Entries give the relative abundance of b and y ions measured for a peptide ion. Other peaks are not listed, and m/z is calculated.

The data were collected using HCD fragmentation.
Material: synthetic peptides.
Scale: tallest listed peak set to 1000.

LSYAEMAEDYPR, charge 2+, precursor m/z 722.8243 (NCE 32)
Masse 175.119, Int. 120 <y1>
Masse 201.123, Int. 240 <b2>
Masse 272.172, Int. 360 <y2>
Masse 364.187, Int. 110 <b3>
Masse 435.235, Int. 880 <y3>
Masse 441.195, Int. 10 <y7++>
Masse 550.262, Int. 280 <y4>
Masse 564.266, Int. 30 <b5>
Masse 679.305, Int. 420 <y5>
Masse 695.307, Int. 10 <b6>
Masse 750.342, Int. 870 <y6>
Masse 881.382, Int. 1000 <y7>
Masse 1010.414, Int. 910 <b9>
Masse 1081.462, Int. 820 <y9>
Masse 1244.525, Int. 290 <y10>
Masse 1331.557, Int. 210 <y11>

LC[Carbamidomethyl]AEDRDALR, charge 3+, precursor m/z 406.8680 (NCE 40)
Masse 175.119, Int. 1000 <y1>
Masse 274.122, Int. 30 <b2>
Masse 288.203, Int. 80 <y2>
Masse 315.688, Int. 370 <y5++>
Masse 359.240, Int. 500 <y3>
Masse 373.201, Int. 270 <y6++>
Masse 437.723, Int. 50 <y7++>
Masse 473.241, Int. 260 <y8++>
Masse 474.267, Int. 240 <y4>
Masse 553.256, Int. 270 <y9++>
Masse 931.394, Int. 20 <b8>

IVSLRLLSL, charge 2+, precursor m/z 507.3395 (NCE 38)
Masse 132.102, Int. 60 <y1>
Masse 213.160, Int. 100 <b2>
Masse 219.134, Int. 80 <y2>
Masse 300.192, Int. 10 <b3>
Masse 569.377, Int. 60 <b5>
Masse 601.403, Int. 40 <y5>
Masse 682.461, Int. 50 <b6>
Masse 714.487, Int. 50 <y6>
Masse 795.545, Int. 40 <b7>
Masse 801.519, Int. 1000 <y7>
Masse 882.577, Int. 40 <b8>
Masse 900.588, Int. 260 <y8>

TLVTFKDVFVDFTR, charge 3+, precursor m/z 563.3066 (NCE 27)
Masse 175.119, Int. 10 <y1>
Masse 215.139, Int. 310 <b2>
Masse 276.167, Int. 50 <y2>
Masse 314.207, Int. 40 <b3>
Masse 319.169, Int. 20 <y5++>
Masse 392.703, Int. 10 <y6++>
Masse 415.255, Int. 10 <b4>
Masse 423.235, Int. 130 <y3>
Masse 538.262, Int. 300 <y4>
Masse 563.798, Int. 110 <y9++>
Masse 637.330, Int. 340 <y5>
Masse 687.856, Int. 370 <y11++>
Masse 737.390, Int. 1000 <y12++>
Masse 784.399, Int. 160 <y6>
Masse 793.932, Int. 40 <y13++>
Masse 805.445, Int. 40 <b7>
Masse 883.467, Int. 50 <y7>
Masse 904.514, Int. 100 <b8>
Masse 998.494, Int. 140 <y8>
Masse 1051.582, Int. 80 <b9>
Masse 1126.589, Int. 40 <y9>
Masse 1273.658, Int. 20 <y10>

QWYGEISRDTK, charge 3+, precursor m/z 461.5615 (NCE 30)
Masse 147.113, Int. 179 <y1>
Masse 248.160, Int. 1000 <y2>
Masse 303.664, Int. 32 <y5++>
Masse 315.145, Int. 21 <b2>
Masse 360.206, Int. 116 <y6++>
Masse 363.187, Int. 21 <y3>
Masse 424.727, Int. 74 <y7++>
Masse 453.238, Int. 716 <y8++>
Masse 519.289, Int. 32 <y4>
Masse 534.770, Int. 769 <y9++>
Masse 606.321, Int. 305 <y5>
Masse 618.786, Int. 95 <b10++>
Masse 627.809, Int. 53 <y10++>
Masse 719.405, Int. 221 <y6>
Masse 848.447, Int. 63 <y7>
Masse 905.469, Int. 189 <y8>
Masse 1068.532, Int. 32 <y9>

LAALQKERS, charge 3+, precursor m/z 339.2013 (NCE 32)
Masse 185.128, Int. 150 <b2>
Masse 256.166, Int. 140 <b3>
Masse 262.151, Int. 160 <y2>
Masse 380.719, Int. 240 <y6++>
Masse 391.194, Int. 250 <y3>
Masse 416.238, Int. 210 <y7++>
Masse 451.756, Int. 200 <y8++>
Masse 519.289, Int. 870 <y4>
Masse 647.347, Int. 1000 <y5>
Masse 760.431, Int. 400 <y6>

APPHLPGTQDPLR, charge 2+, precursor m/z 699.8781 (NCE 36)
Masse 169.097, Int. 180 <b2>
Masse 175.119, Int. 180 <y1>
Masse 266.150, Int. 30 <b3>
Masse 385.256, Int. 820 <y3>
Masse 403.209, Int. 160 <b4>
Masse 442.235, Int. 20 <y8++>
Masse 516.293, Int. 190 <b5>
Masse 615.833, Int. 20 <y11++>
Masse 664.359, Int. 80 <y12++>
Masse 729.389, Int. 20 <y6>
Masse 786.410, Int. 60 <y7>
Masse 883.463, Int. 1000 <y8>
Masse 996.547, Int. 170 <y9>
Masse 1133.606, Int. 100 <y10>
Masse 1230.659, Int. 300 <y11>

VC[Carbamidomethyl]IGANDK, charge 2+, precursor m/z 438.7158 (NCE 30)
Masse 147.113, Int. 200 <y1>
Masse 260.106, Int. 570 <b2>
Masse 262.140, Int. 80 <y2>
Masse 376.183, Int. 140 <y3>
Masse 389.182, Int. 170 <y7++>
Masse 447.220, Int. 90 <y4>
Masse 504.241, Int. 970 <y5>
Masse 617.325, Int. 1000 <y6>
Masse 777.356, Int. 590 <y7>

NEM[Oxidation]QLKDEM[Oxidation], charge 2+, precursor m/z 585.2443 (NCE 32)
Masse 166.053, Int. 930 <y1>
Masse 244.093, Int. 350 <b2>
Masse 295.096, Int. 60 <y2>
Masse 391.128, Int. 300 <b3>
Masse 410.123, Int. 150 <y3>
Masse 519.187, Int. 140 <b4>
Masse 538.218, Int. 1000 <y4>
Masse 651.302, Int. 650 <y5>
Masse 779.360, Int. 330 <y6>
Masse 875.393, Int. 70 <b7>
Masse 926.396, Int. 330 <y7>
Masse 1004.435, Int. 100 <b8>

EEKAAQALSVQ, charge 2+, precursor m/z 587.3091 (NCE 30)
Masse 147.076, Int. 1000 <y1>
Masse 246.145, Int. 300 <y2>
Masse 259.092, Int. 20 <b2>
Masse 333.177, Int. 100 <y3>
Masse 364.682, Int. 30 <b7++>
Masse 421.224, Int. 30 <b8++>
Masse 446.261, Int. 30 <y4>
Masse 458.225, Int. 30 <b4>
Masse 464.740, Int. 40 <b9++>
Masse 517.298, Int. 30 <y5>
Masse 529.262, Int. 40 <b5>
Masse 657.320, Int. 60 <b6>
Masse 728.357, Int. 80 <b7>
Masse 841.441, Int. 90 <b8>
Masse 915.526, Int. 20 <y9>
Masse 928.473, Int. 130 <b9>
Masse 1027.542, Int. 70 <b10>